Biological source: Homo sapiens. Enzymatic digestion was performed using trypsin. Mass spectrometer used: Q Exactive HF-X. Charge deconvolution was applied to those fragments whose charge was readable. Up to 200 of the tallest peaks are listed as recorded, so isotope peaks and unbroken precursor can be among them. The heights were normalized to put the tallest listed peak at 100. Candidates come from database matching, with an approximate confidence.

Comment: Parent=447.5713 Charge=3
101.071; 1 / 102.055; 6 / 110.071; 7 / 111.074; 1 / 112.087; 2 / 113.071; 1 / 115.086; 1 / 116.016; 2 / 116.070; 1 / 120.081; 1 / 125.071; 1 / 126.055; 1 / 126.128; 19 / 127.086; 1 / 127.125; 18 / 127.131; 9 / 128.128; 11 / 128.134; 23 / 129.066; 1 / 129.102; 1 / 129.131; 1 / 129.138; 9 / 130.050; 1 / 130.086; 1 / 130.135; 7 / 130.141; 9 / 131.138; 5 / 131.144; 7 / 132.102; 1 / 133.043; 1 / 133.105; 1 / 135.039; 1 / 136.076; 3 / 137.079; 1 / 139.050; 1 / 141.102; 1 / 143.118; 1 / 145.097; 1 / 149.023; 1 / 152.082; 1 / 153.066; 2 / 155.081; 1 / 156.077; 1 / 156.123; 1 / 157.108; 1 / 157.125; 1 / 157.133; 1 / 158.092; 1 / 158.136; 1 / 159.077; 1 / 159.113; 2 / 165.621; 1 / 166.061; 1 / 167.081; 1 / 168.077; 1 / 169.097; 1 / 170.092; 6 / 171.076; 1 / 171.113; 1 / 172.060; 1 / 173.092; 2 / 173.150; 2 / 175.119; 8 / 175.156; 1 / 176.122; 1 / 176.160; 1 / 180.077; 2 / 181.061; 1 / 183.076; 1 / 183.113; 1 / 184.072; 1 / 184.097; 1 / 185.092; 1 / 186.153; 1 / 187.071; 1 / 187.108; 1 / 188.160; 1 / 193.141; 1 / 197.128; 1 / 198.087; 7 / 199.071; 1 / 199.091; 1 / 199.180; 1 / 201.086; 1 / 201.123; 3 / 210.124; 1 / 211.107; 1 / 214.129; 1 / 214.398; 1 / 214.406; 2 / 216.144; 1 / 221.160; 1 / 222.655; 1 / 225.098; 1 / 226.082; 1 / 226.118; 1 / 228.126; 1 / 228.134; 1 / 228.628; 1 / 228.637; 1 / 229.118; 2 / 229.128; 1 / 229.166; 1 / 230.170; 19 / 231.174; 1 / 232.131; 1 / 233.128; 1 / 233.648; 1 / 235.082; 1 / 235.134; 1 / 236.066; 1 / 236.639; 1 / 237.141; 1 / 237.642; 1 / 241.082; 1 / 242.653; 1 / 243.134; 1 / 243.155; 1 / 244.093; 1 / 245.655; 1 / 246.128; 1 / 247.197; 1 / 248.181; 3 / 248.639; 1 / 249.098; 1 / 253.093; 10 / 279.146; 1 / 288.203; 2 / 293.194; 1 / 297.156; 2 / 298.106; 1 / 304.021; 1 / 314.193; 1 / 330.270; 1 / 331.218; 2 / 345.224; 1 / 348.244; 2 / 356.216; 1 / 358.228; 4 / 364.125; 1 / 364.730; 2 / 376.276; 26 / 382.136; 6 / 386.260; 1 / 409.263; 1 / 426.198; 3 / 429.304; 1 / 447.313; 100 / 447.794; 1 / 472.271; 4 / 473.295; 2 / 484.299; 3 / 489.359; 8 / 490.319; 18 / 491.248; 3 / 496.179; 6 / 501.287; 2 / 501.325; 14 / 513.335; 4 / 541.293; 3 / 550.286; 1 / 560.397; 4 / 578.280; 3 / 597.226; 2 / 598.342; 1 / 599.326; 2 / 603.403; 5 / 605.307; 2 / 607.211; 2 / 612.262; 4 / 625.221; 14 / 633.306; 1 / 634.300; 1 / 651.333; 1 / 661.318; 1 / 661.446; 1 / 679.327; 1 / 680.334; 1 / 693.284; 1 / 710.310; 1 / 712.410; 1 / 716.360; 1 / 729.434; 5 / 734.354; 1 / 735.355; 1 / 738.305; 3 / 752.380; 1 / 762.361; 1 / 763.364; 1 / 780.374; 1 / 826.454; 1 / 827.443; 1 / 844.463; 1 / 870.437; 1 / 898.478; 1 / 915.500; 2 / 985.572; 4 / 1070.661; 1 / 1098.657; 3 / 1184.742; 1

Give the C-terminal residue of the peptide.
K, that is, lysine.

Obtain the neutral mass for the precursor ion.
Applying (m/z − 1.00728) × 3 yields 1339.692 Da.

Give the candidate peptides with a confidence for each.
DHENELLNK[TMT6plex] [99%]

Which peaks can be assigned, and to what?
y1 (376.276), y2 (490.319), y3 (603.403), b2 (253.093), b3 (382.136), b4 (496.179), b5 (625.221), b6 (738.305), b7 2+ (426.198), y2-NH3 (473.295), b2-H2O (235.082), b3-H2O (364.125), b5-H2O (607.211), a2 (225.098), a5 (597.226), a6 (710.310), int(ELL) (356.216), immonium E (102.055), immonium H (110.071), intact tag (230.170), tag reporter (126.128), tag reporter (127.125), tag reporter (127.131), tag reporter (128.128), tag reporter (128.134), tag reporter (129.131), tag reporter (129.138), tag reporter (130.135), tag reporter (130.141), tag reporter (131.138), tag reporter (131.144), immonium H M+1 (111.074), intact tag M+1 (231.174)

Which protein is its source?
Complement C2 (C2, P06681), residues 602 to 610.

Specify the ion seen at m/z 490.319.
The ion y2 accounts for m/z 490.319: the last 2 residues (NK), charge 1+.

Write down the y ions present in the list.
y1, y2 and y3.

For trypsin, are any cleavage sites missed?
Zero.